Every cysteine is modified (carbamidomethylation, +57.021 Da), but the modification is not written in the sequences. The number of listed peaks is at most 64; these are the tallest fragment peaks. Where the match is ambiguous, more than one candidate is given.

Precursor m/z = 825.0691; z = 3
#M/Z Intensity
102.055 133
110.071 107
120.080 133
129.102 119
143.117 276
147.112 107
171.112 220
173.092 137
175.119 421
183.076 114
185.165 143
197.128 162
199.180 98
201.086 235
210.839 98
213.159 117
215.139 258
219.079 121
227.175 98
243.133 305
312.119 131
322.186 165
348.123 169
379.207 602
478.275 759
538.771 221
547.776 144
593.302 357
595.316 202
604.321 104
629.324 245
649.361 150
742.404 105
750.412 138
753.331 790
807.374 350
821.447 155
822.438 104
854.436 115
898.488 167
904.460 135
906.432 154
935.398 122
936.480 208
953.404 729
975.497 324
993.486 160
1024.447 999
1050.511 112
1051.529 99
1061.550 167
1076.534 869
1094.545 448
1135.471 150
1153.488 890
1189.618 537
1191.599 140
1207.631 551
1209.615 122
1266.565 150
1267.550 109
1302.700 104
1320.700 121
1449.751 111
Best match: AVVELHTADGTLIEAEACDVGFR
Probability correct: 0.99
PTMs: only the fixed ones
Elemental formula: C106H169N29O37S
Mass error: -4.0 ppm
Protein match: Beta-galactosidase (lacZ, P00722)
Protein positions: 312-334
Organism: Escherichia coli
Peaks accounted for:
immonium E: 102.06
immonium H: 110.07
immonium F: 120.08
a2: 143.12
b2: 171.11
internal TA: 173.09
y1: 175.12
internal EA-18: 183.08
internal TL-18: 197.13
internal LI-28: 199.18
internal EA: 201.09
internal TL: 215.14
internal LI: 227.18
internal EL: 243.13
y2: 322.19
y3: 379.21
y4: 478.28
b11-18^2: 538.77
b11^2: 547.78
y5: 593.30
b12-18^2: 595.32
b12^2: 604.32
b6: 649.36
b7: 750.41
y6: 753.33
b8: 821.45
y8-18: 935.40
b9: 936.48
y8: 953.40
b10: 993.49
y9: 1024.45
b11: 1094.55
y10-18: 1135.47
y10: 1153.49
b12-18: 1189.62
b12: 1207.63
y11: 1266.57
b13-18: 1302.70
b13: 1320.70
b14: 1449.75

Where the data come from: Digestion of the proteins employed trypsin. These spectra were measured on Q Exactive HF-X.